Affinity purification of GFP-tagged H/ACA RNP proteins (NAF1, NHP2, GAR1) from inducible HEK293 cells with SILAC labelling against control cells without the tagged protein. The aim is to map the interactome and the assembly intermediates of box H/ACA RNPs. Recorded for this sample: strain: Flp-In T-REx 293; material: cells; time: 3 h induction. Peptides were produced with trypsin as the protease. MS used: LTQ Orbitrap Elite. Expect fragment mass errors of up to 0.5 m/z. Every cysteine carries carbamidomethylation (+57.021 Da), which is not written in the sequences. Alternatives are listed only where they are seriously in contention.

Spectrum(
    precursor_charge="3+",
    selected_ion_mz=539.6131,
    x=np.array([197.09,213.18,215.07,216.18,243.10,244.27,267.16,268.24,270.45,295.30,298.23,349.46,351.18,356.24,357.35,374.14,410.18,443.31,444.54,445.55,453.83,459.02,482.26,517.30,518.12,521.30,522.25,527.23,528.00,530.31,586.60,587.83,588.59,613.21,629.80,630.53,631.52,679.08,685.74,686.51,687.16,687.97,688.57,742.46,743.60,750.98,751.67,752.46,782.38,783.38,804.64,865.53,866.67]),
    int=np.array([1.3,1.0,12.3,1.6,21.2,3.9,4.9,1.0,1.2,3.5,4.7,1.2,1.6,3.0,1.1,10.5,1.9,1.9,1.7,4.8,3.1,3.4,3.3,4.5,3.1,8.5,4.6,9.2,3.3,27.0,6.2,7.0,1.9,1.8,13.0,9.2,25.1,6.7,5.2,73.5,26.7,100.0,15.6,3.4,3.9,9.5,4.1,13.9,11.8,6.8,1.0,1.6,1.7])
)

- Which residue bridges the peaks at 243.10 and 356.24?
  gap=113.14; residue=leucine or isoleucine (L/I); residue mass=113.08

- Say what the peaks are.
  y4 = 530.31; y10^2 = 587.83; y11^2 = 631.52; y12^2 = 687.97; y13^2 = 752.46; b2 = 243.10; b3 = 356.24; b5-H2O = 482.26; a2 = 215.07

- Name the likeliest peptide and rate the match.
  LELSGCEQGLHEIK(+4) (confidence 99%)